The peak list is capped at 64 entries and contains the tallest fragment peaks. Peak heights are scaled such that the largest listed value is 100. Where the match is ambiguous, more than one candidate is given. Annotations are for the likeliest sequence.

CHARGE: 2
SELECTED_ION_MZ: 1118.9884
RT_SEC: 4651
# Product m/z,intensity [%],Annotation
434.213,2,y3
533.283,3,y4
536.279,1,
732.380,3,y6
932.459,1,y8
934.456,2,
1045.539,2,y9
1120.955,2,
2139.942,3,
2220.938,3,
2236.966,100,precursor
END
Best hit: WGTVC[Carbamidomethyl]DDGWDLAEAQVVC[Carbamidomethyl]R 90%
PTMs: carbamidomethylation on C5 and carbamidomethylation on C18 | Error: -2.5 ppm | Intensity explained: 92% | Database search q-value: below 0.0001 | Order taken from the database: W1-D10, A12-E13, A14-Q15, V17-R19

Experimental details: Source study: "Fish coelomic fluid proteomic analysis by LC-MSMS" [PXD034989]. Proteins were cut into peptides with trypsin. Acquisition was done on timsTOF Pro.